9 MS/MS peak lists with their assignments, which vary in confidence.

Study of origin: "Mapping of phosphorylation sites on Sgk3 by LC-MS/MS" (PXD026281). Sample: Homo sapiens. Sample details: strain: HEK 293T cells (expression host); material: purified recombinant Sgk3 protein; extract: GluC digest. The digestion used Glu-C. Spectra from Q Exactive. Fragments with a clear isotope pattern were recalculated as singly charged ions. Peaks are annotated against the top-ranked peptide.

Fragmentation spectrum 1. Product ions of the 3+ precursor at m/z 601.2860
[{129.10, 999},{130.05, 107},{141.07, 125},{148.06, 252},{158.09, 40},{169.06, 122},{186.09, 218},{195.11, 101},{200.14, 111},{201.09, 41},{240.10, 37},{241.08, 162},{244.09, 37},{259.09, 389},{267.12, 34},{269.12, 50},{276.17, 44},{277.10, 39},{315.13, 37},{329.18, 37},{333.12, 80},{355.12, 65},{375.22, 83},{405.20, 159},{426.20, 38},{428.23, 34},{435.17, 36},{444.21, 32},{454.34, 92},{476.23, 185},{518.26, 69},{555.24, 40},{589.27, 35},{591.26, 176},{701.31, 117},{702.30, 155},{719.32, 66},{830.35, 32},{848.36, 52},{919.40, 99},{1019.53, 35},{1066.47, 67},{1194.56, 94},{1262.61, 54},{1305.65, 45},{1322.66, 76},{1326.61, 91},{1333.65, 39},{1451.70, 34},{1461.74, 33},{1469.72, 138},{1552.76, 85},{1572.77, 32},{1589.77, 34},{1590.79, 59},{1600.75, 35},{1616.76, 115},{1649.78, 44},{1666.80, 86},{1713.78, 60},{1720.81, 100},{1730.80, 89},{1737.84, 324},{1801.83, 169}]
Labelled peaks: y1 +E 148.06 | y2 +E 277.10 | y3 +K 405.20 | y4 +A 476.23 | y5 +D 591.26 | y6 +Q 719.32 | y7 +E 848.36 | y8 +A 919.40 | y9 +F 1066.47 | y10 +K 1194.56 | y11 +K 1322.66 | y12 +F 1469.72 | y13 +M[Oxidation] 1616.76 | y14 +N 1730.80 | b2 +AN 186.09 | b3 +M[Oxidation] 333.12 | b11 1326.61 | y1-H2O 130.05 | y2-H2O 259.09 | y6-H2O 701.31 | y6-NH3 702.30 | y7-H2O 830.35 | y10-NH3++ 589.27 | y13-CH4SO 1552.76 | y14-CH4SO 1666.80 | y14-NH3 1713.78 | b2-NH3 169.06 | b3-CH4SO 269.12 | b9-CH4SO 1019.53 | b11-CH4SO 1262.61 | b12-CH4SO 1333.65 | b13-CH4SO 1461.74 | b14-CH4SO 1590.79 | a2 158.09 | precursor 1801.83 | AK internal 200.14 | AE internal 201.09 | QD internal 244.09 | FK internal 276.17 | QDA internal 315.13 | AKE internal 329.18 | DAKE internal 444.21
Likeliest peptide: ANM[Oxidation]FKKFAEQDAKEE
Conf.: secure, 99%

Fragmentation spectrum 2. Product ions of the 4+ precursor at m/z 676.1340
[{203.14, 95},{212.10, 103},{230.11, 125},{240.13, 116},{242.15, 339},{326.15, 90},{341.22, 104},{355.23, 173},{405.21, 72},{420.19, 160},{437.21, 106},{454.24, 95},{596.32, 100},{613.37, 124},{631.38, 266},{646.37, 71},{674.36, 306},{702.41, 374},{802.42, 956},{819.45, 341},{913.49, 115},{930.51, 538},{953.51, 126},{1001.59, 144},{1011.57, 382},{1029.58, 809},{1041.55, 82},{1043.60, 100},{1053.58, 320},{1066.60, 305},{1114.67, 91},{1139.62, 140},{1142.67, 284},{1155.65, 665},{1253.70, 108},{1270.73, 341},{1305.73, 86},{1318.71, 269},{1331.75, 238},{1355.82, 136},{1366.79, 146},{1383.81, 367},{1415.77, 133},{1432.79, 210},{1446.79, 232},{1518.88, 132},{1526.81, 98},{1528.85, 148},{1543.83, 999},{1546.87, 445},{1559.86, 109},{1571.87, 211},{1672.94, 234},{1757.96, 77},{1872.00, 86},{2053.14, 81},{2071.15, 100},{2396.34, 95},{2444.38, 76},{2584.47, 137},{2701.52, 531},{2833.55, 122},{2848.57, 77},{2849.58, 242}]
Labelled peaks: y2 +LA 203.14 | y6 631.38 | y7 +A 702.41 | y11 1155.65 | y12 +Y 1318.71 | y14 +QL 1559.86 | y15 +L 1672.94 | b6 674.36 | b7 +Q 802.42 | b8 +K 930.51 | b9 +V 1029.58 | b10 +L 1142.67 | b11 +Q 1270.73 | b12 +L 1383.81 | b13 +Y 1546.87 | b15 +PN 1757.96 | b16 +N 1872.00 | b18 +KA 2071.15 | y6-H2O 613.37 | b8-NH3 913.49 | b9-H2O 1011.57 | b11-NH3 1253.70 | b12-NH3 1366.79 | b18-H2O 2053.14 | a6 646.37 | a9 1001.59 | a10 1114.67 | a12 1355.82 | a13 1518.88 | precursor 2701.52 | PN internal 212.10 | TQ internal 230.11 | LQ internal 242.15 | PNN internal 326.15 | VLQ internal 341.22 | LQL internal 355.23 | QLY internal 405.21 | PNNK internal 454.24 | PNNKAA internal 596.32
Likeliest peptide: LARADFQKVLQLYPNNKAAKTQLA
Conf.: secure, 99%

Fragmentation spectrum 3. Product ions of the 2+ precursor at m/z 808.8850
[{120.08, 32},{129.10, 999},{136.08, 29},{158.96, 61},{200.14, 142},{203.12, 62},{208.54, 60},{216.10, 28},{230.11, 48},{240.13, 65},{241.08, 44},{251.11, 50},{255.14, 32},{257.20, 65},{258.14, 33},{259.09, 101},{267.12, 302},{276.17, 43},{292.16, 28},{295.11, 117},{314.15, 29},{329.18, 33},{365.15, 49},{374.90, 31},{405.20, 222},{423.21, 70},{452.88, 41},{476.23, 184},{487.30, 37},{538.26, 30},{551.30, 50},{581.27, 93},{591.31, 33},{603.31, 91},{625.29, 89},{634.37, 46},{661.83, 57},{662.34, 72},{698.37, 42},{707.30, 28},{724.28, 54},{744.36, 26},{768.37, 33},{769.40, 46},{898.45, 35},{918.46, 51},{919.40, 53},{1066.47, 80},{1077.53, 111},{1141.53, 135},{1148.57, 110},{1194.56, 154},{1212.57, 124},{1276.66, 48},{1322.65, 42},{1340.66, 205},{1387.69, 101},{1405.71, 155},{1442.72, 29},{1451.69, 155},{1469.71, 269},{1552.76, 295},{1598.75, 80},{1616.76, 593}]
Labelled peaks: y3 +KEE 405.20 | y4 +A 476.23 | y8 919.40 | y9 +F 1066.47 | y10 +K 1194.56 | y11 +K 1322.65 | y11++ 661.83 | b2 +M[Oxidation]F 295.11 | b3 +K 423.21 | b4 +K 551.30 | b5 +F 698.37 | b6 +A 769.40 | b7 +E 898.45 | b9 +QD 1141.53 | b10 +A 1212.57 | b11 +K 1340.66 | b12 +E 1469.71 | y2-H2O 259.09 | b4-CH4SO 487.30 | b5-CH4SO 634.37 | b9-CH4SO 1077.53 | b10-CH4SO 1148.57 | b11-CH4SO 1276.66 | b12-CH4SO 1405.71 | b12-H2O 1451.69 | a2 267.12 | precursor 1616.76 | AKE internal 329.18 | imm. F 120.08
Likeliest peptide: M[Oxidation]FKKFAEQDAKEE
Conf.: secure, 99%

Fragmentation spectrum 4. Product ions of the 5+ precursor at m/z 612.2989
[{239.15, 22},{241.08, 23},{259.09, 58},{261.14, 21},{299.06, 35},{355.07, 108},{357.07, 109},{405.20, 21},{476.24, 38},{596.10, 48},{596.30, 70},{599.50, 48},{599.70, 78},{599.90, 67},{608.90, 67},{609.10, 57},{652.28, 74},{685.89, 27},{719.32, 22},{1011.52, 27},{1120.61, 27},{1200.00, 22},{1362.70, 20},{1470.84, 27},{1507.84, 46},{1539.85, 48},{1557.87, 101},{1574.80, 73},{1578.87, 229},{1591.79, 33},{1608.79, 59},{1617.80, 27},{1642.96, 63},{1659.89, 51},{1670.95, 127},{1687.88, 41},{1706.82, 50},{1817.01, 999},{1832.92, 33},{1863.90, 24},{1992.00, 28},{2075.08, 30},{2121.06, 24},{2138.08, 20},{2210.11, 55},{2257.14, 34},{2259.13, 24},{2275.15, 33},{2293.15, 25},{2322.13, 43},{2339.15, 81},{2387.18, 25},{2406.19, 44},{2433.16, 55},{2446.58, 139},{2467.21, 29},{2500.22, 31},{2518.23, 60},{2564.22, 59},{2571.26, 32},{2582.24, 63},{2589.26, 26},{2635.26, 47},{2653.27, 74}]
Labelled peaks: y3 +KEE 405.20 | y4 +A 476.24 | y6 +QD 719.32 | y19 2406.19 | b5 652.28 | b14 1863.90 | b15 +K 1992.00 | b17 +FA 2210.11 | b18 +E 2339.15 | b19 +Q 2467.21 | b20 +D 2582.24 | b21 +A 2653.27 | y2-H2O 259.09 | b16-H2O 2121.06 | b18-NH3 2322.13 | b20-H2O 2564.22 | b21-H2O 2635.26 | precursor-NH3^5 608.90 | precursor-NH3^5 isotope 609.10
Likeliest peptide: HNERDRRIYANM[Dioxidation]FKKFAEQDAKEE
Conf.: outside chance, 35%

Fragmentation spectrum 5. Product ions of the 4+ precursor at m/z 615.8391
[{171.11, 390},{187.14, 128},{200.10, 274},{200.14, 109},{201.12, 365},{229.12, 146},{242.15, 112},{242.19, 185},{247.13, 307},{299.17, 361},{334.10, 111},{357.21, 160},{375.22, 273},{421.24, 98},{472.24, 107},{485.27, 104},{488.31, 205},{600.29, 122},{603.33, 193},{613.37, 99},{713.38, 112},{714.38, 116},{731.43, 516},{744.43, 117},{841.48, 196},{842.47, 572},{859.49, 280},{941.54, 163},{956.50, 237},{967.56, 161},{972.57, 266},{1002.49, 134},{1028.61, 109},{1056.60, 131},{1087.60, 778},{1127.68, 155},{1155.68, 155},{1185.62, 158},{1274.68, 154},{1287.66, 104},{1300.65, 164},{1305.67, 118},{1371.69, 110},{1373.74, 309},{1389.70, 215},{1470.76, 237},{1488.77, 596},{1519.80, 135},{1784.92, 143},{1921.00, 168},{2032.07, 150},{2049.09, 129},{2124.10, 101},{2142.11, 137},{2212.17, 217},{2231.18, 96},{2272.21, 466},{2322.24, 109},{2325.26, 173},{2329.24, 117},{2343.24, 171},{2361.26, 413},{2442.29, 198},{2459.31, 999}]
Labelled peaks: y2 +DL 247.13 | y3 +K 375.22 | y4 +L 488.31 | y5 +D 603.33 | y6 +K 731.43 | y7 +Q 859.49 | y8 +I 972.57 | y9 +D 1087.60 | y10 +W[Dioxidation] 1305.67 | y12 +TL 1519.80 | y16 1921.00 | y17 +K 2049.09 | y20 +AQL 2361.26 | b2 +VA 171.11 | b3 +Q 299.17 | b9 941.54 | b11 +TL 1155.68 | b12 +W[Dioxidation] 1373.74 | b13 +D 1488.77 | b20 2329.24 | y2-H2O 229.12 | y3-H2O 357.21 | y7-H2O 841.48 | y7-NH3 842.47 | y7-H2O++ 421.24 | y10-H2O 1287.66 | y17-NH3 2032.07 | y19-H2O 2272.21 | y20-H2O 2343.24 | b13-H2O 1470.76 | a11 1127.68 | AQ internal 200.10 | QL internal 242.15 | LK internal 242.19 | W[Dioxidation]D internal 334.10 | DLKD internal 472.24 | DIQK internal 485.27
Likeliest peptide: VAQLKKSADTLW[Dioxidation]DIQKDLKDL
Conf.: probable, 90%

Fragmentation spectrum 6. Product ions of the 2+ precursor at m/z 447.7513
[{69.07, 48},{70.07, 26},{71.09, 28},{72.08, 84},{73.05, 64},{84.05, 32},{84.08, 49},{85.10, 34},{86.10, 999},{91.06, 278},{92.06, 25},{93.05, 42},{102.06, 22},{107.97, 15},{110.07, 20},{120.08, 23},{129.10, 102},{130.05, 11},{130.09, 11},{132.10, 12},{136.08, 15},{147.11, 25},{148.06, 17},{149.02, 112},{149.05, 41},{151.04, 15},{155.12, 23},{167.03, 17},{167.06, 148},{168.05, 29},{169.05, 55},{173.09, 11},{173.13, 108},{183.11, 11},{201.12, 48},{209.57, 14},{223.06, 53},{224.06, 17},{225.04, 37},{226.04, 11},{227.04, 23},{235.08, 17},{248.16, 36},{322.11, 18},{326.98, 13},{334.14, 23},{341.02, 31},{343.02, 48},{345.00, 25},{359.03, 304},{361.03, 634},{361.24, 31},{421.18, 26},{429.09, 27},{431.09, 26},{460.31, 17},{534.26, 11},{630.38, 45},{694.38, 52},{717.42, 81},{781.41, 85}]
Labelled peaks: y1 +K 147.11 | y2 +T 248.16 | y3 +L 361.24 | y4 +V 460.31 | y6 +SM[Oxidation] 694.38 | y7 +S 781.41 | b2 +IS 201.12 | b5 +SM[Oxidation]V 534.26 | y1-H2O 129.10 | y1-NH3 130.09 | y6-CH4SO 630.38 | y7-CH4SO 717.42 | b2-H2O 183.11 | a2 173.13 | SSM[Oxidation] internal 322.11 | SM[Oxidation]V internal 334.14 | SSM[Oxidation]V internal 421.18 | imm. V 72.08 | imm. K-NH3 84.08 | imm. L/I 86.10
Likeliest peptide: ISSM[Oxidation]VLTK
Conf.: probable, 95%

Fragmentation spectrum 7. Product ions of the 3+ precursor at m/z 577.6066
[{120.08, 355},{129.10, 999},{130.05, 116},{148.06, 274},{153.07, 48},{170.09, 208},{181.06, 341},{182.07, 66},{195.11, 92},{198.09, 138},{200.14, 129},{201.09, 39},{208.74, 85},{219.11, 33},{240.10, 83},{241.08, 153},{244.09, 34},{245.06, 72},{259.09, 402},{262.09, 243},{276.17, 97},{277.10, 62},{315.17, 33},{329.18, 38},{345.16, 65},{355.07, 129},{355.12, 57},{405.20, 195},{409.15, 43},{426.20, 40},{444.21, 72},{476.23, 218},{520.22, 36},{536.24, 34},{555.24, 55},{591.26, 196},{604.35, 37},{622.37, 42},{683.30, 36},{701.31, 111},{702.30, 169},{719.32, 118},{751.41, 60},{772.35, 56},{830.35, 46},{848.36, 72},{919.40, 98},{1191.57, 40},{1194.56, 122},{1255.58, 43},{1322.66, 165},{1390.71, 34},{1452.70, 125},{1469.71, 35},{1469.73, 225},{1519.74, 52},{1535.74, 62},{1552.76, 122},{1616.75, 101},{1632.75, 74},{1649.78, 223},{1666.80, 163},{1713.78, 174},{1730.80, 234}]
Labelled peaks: y1 +E 148.06 | y2 +E 277.10 | y3 +K 405.20 | y4 +A 476.23 | y5 +D 591.26 | y6 +Q 719.32 | y7 +E 848.36 | y8 +A 919.40 | y10 +KF 1194.56 | y11 +K 1322.66 | y12 +F 1469.73 | y13 +M[Oxidation] 1616.75 | b2 +NM[Oxidation] 262.09 | b3 +F 409.15 | b10 1255.58 | y1-H2O 130.05 | y2-H2O 259.09 | y6-H2O 701.31 | y6-NH3 702.30 | y7-H2O 830.35 | y12-NH3 1452.70 | y13-CH4SO 1552.76 | b2-CH4SO 198.09 | b2-NH3 245.06 | b3-CH4SO 345.16 | b4-NH3 520.22 | b10-CH4SO 1191.57 | b12-CH4SO 1390.71 | b13-CH4SO 1519.74 | precursor 1730.80 | AK internal 200.14 | AE internal 201.09 | FA internal 219.11 | QD internal 244.09 | FK internal 276.17 | DAK internal 315.17 | AKE internal 329.18 | DAKE internal 444.21 | imm. F 120.08
Likeliest peptide: NM[Oxidation]FKKFAEQDAKEE
Conf.: secure, 99%

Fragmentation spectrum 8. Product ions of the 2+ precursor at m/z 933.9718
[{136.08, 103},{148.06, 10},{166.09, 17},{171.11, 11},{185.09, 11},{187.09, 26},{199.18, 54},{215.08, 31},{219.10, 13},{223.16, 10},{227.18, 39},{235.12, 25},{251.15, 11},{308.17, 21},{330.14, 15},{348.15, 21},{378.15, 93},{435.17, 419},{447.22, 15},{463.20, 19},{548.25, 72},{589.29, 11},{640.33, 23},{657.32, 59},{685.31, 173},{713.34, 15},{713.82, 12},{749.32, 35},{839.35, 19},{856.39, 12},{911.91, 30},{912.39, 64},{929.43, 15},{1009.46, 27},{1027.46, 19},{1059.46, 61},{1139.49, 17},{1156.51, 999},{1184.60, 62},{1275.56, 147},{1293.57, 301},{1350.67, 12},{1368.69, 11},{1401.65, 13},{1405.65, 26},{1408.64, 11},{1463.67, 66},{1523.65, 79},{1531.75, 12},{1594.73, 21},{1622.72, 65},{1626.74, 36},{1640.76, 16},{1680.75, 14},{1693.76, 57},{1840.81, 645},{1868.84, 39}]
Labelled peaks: y1 +F 166.09 | y15 1640.76 | b2 +II 227.18 | b11 1184.60 | b13 +PS 1368.69 | b14 +Y 1531.75 | b13-H2O 1350.67 | a2 199.18 | imm. Y 136.08
Likeliest peptide: IIANDQGNRTTPSYVAF
Conf.: outside chance, 25%
Also possible: ILANDQGNRTTPSYVAF (outside chance, 25%)
Mass alone cannot separate the I and L versions.

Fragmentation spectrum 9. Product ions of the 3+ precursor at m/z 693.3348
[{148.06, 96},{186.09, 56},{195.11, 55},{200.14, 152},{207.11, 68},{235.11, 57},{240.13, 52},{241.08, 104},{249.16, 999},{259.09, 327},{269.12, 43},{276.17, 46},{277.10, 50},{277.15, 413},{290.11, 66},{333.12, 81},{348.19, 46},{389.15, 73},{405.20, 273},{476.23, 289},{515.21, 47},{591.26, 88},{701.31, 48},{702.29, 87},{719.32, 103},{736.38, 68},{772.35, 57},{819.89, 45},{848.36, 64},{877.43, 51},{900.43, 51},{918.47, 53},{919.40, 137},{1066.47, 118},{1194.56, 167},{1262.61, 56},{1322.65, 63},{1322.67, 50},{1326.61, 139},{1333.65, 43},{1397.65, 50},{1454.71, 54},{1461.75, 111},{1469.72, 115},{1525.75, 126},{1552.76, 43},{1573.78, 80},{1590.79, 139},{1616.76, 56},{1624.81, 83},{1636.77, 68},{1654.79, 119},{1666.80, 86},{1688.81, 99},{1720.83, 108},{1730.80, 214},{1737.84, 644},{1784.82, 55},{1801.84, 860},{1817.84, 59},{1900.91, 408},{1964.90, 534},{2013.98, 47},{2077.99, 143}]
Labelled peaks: y1 +E 148.06 | y2 +E 277.10 | y3 +K 405.20 | y4 +A 476.23 | y5 +D 591.26 | y6 +Q 719.32 | y7 +E 848.36 | y8 +A 919.40 | y9 +F 1066.47 | y10 +K 1194.56 | y11 +K 1322.65 | y12 +F 1469.72 | y13 +M[Oxidation] 1616.76 | y14 +N 1730.80 | y15 +A 1801.84 | y16 +Y 1964.90 | b2 +IY 277.15 | b3 +A 348.19 | y2-H2O 259.09 | y6-H2O 701.31 | y6-NH3 702.29 | y13-CH4SO 1552.76 | y14-CH4SO 1666.80 | y15-CH4SO 1737.84 | y15-NH3 1784.82 | y16-CH4SO 1900.91 | a2 249.16 | precursor 2077.99 | AN internal 186.09 | AK internal 200.14 | YA-CO internal 207.11 | YA internal 235.11 | FK internal 276.17 | ANM[Oxidation] internal 333.12
Likeliest peptide: IYANM[Oxidation]FKKFAEQDAKEE
Conf.: secure, 99%